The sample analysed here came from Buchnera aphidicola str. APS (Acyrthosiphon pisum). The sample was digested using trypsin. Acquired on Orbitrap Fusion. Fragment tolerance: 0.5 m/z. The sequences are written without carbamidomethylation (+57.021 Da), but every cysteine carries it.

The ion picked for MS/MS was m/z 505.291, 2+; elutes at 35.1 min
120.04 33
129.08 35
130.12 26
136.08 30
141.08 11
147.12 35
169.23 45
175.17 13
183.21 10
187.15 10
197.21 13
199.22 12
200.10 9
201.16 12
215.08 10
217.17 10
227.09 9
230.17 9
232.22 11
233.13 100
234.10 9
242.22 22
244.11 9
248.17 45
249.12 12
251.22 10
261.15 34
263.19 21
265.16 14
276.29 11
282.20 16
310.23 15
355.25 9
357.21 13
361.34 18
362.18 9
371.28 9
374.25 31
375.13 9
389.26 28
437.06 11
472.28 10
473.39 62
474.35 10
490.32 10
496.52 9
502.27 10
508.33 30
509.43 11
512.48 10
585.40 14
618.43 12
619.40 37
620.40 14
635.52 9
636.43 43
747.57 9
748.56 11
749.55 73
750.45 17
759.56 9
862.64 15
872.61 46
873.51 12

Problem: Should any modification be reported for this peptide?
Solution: Yes. Modification(s): oxidation on M1.

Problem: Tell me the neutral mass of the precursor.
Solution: Evaluating 2 × (m/z − 1.00728) gives 1008.567 Da.

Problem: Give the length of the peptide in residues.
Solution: Residue count: 8.

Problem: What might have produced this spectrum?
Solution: M(ox)LIQFLTK, 0.99

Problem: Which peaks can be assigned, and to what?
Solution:
| m/z | ion |
|---|---|
| 233.13 | a2+ |
| 749.55 | y6+ |
| 248.17 | y2+ |
| 636.43 | y5+ |
| 129.08 | y1-H2O+ |
| 147.12 | y1+ |
| 261.15 | b2+ |
| 374.25 | b3+ |
| 508.33 | y4+ |
| 361.34 | y3+ |
| 750.45 | y6+ isotope |
| 862.64 | y7+ |
| 618.43 | y5-H2O+ |
| 509.43 | y4+ isotope |
| 490.32 | y4-H2O+ |
| 502.27 | b4+ |
| 375.13 | b3+ isotope |
| 496.52 | precursor-H2O++ |
| 230.17 | y2-H2O+ |

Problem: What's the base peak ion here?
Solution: The signal at m/z 233.13 is annotated a2+: the first 2 residues (ML), charge 1+, minus CO.

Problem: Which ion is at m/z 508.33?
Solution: Identity of m/z 508.33: y4+ - the last 4 residues (FLTK), charge 1+.